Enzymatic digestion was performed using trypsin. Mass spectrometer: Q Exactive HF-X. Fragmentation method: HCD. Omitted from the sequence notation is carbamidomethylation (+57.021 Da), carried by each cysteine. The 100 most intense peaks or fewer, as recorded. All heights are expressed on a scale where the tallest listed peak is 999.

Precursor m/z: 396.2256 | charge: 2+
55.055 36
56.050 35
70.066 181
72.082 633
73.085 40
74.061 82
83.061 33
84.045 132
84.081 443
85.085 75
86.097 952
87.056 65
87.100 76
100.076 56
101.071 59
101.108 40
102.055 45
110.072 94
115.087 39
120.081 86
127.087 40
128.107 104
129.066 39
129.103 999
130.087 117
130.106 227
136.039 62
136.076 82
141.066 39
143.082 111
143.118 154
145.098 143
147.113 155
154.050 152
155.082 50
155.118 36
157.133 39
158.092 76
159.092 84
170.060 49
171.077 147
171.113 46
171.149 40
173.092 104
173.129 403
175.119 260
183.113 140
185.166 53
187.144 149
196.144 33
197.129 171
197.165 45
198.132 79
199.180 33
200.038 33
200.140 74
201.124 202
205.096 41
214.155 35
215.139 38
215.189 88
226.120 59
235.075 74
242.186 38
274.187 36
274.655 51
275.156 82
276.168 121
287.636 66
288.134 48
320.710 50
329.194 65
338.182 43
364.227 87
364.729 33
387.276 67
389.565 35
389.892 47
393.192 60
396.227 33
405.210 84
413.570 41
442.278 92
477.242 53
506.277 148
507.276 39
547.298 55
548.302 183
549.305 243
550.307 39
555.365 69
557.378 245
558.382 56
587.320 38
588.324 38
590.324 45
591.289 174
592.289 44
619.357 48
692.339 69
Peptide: SM[Oxidation]GIIVR - 0.65 / M[Oxidation]SAVLVR - 0.30
Another sequence also explains some of the peaks.
Explained peaks under the best match:
imm V	72.082
imm V isotope	73.085
imm L/I	86.097
imm L/I isotope	87.100
y1-NH3	158.092
b2-CH4SO	171.077
y1	175.119
b2	235.075
y2	274.187
parent-CH4SO^2	364.227
parent-CH4SO^2 isotope	364.729
y3	387.276
parent^2	396.227
y5	557.378
y5 isotope	558.382